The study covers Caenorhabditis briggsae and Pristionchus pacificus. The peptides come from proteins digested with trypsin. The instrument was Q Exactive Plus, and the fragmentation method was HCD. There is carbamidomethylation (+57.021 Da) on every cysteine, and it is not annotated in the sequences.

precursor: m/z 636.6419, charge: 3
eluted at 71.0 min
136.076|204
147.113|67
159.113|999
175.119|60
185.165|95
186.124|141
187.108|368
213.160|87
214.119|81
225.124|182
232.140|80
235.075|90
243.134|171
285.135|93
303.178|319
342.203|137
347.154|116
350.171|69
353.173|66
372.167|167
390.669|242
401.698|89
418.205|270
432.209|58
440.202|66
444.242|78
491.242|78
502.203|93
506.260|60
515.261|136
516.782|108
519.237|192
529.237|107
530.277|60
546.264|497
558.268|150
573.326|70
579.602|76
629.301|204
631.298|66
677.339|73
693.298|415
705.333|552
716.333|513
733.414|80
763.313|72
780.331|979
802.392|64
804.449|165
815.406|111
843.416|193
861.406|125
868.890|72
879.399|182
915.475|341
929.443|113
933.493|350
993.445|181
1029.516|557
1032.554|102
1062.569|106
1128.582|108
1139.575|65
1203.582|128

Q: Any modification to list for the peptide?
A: Reportable modification: yes; oxidation on M12.

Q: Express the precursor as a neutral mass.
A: 1906.904 Da = 3 × (m/z − 1.00728).

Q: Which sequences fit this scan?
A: SVYAHFPINVSM[Oxidation]QDAGR - 0.99

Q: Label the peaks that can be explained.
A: immonium Y 136.076 | a(2) 159.113 | y(1) 175.119 | internal NV-CO 186.124 | b(2) 187.108 | internal NV 214.119 | y(2) 232.140 | internal SM[Oxidation] 235.075 | internal HF 285.135 | y(3) 303.178 | y(6)²⁺ 347.154 | b(3) 350.171 | b(6)²⁺ 353.173 | internal YAH 372.167 | y(7)²⁺ 390.669 | b(7)²⁺ 401.698 | y(4) 418.205 | y(8)²⁺ 440.202 | b(9)-H2O²⁺ 506.260 | b(9)²⁺ 515.261 | internal YAHF 519.237 | y(5)-NH3 529.237 | a(5) 530.277 | y(5) 546.264 | b(5) 558.268 | y(6)-CH4SO 629.301 | a(6) 677.339 | y(6) 693.298 | b(6) 705.333 | y(7)-CH4SO 716.333 | y(7) 780.331 | b(7) 802.392 | y(8)-CH4SO 815.406 | y(15)²⁺ 861.406 | y(8) 879.399 | b(8) 915.475 | y(9)-CH4SO 929.443 | y(9) 993.445 | b(9) 1029.516 | b(10) 1128.582 | y(11)-CH4SO 1139.575 | y(11) 1203.582

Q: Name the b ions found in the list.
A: b2, b3, b5, b6, b7, b8, b9 and b10.

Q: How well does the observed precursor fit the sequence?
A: That is an error of +2.2 ppm, since the calculated m/z is 636.6405.